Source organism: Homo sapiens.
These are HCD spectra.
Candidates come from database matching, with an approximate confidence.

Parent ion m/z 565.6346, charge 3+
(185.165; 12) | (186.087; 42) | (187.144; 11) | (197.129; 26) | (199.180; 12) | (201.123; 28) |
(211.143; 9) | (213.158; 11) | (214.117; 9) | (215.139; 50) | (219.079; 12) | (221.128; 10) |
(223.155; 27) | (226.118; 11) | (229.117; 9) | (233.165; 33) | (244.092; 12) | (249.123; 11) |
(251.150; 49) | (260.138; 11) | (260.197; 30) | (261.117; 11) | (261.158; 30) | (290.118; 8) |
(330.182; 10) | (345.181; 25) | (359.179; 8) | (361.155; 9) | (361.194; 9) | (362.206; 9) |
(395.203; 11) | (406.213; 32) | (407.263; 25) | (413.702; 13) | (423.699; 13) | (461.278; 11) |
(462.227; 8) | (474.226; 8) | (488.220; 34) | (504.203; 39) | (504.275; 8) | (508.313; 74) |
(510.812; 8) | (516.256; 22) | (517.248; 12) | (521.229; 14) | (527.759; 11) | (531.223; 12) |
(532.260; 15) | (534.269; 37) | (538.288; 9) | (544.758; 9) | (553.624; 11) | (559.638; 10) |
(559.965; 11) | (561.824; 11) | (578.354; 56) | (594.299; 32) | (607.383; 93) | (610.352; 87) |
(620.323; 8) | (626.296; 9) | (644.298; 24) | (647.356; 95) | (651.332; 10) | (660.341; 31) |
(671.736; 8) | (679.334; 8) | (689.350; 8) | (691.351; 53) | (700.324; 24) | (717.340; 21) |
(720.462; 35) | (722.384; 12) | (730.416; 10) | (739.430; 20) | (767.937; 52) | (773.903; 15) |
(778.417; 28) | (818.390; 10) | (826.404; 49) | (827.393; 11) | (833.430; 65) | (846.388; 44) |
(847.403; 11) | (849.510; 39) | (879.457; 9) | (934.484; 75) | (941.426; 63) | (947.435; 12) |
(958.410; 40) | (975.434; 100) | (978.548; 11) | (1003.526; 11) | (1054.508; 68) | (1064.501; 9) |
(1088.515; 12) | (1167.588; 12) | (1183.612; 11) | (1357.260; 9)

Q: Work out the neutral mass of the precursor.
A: Taking the proton mass 1.00728 off the m/z and then multiplying by 3 gives 1693.882 Da.

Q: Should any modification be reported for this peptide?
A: Yes, it has carbamidomethylation on C1.

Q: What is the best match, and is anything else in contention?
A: C(+57.02)GFRPVEEIVTFLK
Assignment confidence: 0.99

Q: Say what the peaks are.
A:
260.197 → y2
261.117 → b4 2+
359.179 → b6 2+
362.206 → int. TFL
407.263 → y3
423.699 → b7 2+
461.278 → int. IVTF
488.220 → b8 2+
504.203 → b4-NH3
508.313 → y4
521.229 → b4
544.758 → b9 2+
559.638 → precursor-H2O 3+
559.965 → precursor-NH3 3+
594.299 → b10 2+
607.383 → y5
689.350 → a6
700.324 → b6-NH3
717.340 → b6
720.462 → y6
730.416 → y12-H2O 2+
739.430 → y12 2+
767.937 → y13 2+
846.388 → b7
849.510 → y7
947.435 → a8
958.410 → b8-NH3
975.434 → b8
978.548 → y8
1088.515 → b9

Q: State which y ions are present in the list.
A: y2, y3, y4, y5, y6, y7, y8, y12 and y13.